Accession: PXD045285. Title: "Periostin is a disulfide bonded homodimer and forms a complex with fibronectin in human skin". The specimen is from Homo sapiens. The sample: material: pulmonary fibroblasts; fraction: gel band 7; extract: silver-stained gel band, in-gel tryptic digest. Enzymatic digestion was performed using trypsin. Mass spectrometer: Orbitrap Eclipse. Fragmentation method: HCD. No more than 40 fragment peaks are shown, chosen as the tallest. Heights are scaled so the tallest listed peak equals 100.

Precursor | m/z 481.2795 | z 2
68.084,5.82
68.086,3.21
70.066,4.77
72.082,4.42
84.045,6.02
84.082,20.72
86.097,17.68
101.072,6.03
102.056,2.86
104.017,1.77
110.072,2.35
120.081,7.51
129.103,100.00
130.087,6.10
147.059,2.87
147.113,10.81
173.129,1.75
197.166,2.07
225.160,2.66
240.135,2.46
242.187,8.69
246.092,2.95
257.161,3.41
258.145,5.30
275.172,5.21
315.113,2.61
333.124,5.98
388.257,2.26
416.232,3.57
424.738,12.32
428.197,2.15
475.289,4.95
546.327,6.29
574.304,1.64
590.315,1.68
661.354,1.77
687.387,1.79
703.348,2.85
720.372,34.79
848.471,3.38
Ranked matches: {"LKC(+71.04)ASLQK": "90%"}
Formula: C41H76N12O12S
Theoretical neutral mass: 960.5426 Da
Precursor error: +1.9 ppm
Bond coverage: 7 of 7
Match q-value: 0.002
Protein: Albumin (ALB, P02768)
Position in protein: 222-229
Observed mass: 960.544 Da
Labelled peaks:
84.045 → imm. Q-NH3
84.082 → imm. K-NH3
86.097 → imm. L/I
101.072 → imm. Q
129.103 → y(1)-H2O
130.087 → y(1)-NH3
147.113 → y(1)
225.160 → b(2)-NH3
242.187 → b(2)
246.092 → internal C(+71.04)A
257.161 → y(2)-H2O
258.145 → y(2)-NH3
275.172 → y(2)
315.113 → internal C(+71.04)AS-H2O
333.124 → internal C(+71.04)AS
388.257 → y(3)
416.232 → b(3)
424.738 → y(7)^2+
475.289 → y(4)
546.327 → y(5)
574.304 → b(5)
687.387 → b(6)
703.348 → y(6)-NH3
720.372 → y(6)
848.471 → y(7)